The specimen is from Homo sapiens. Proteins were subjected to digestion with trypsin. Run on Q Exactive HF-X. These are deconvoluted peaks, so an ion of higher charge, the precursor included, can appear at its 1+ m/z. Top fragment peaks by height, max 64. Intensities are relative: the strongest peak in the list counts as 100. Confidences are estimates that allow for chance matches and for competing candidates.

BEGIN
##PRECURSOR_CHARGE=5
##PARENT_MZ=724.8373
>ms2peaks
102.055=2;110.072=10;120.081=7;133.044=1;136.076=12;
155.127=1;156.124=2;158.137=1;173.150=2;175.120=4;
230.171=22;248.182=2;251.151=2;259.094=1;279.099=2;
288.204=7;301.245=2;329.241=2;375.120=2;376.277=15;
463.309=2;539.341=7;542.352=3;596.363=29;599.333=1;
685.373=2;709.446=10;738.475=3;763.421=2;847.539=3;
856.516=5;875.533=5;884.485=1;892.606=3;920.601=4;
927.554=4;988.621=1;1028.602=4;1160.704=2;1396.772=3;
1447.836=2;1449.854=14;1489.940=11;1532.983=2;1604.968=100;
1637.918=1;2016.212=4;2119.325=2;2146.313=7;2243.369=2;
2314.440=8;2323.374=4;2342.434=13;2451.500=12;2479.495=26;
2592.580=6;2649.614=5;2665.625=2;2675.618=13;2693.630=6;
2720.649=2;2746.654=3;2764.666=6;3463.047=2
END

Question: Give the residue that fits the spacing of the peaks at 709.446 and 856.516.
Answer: The distance between the peaks is 147.070, which fits the residue mass of phenylalanine (F), 147.068.

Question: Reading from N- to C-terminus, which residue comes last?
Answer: K = lysine.

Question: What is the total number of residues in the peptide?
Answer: Its length is 22 residues.

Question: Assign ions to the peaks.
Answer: 1604.97 b8, 596.36 y3, 2479.50 b14, 230.17 cleaved tag, 376.28 y1, 2342.43 b13, 2675.62 b16-H2O, 2451.50 a14, 136.08 Imm-Y, 1489.94 b7, 110.07 Imm-H, 709.45 y4, 2314.44 a13, 539.34 y2, 2146.31 b11, 120.08 Imm-F, 2693.63 b16, 2592.58 b15, 2764.67 b17, 856.52 y5, 875.53 internal PSK(tmt)PVH, 920.60 b4, 2016.21 y14, 927.55 y6, 1028.60 y7, 892.61 a4, 542.35 internal PSK(tmt), 2746.65 b17-H2O, 738.48 internal PSK(tmt)PV, 685.37 internal PK(tmt)DD, 329.24 b1, 251.15 internal HL, 2243.37 b12, 2665.63 a16, 301.25 a1

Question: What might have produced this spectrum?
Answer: (tmt)-VK(tmt)SFPK(tmt)DDPSK(tmt)PVHLTAFLGYK(tmt) (confidence 99%)

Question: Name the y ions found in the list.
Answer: y1, y2, y3, y4, y5, y6, y7 and y14.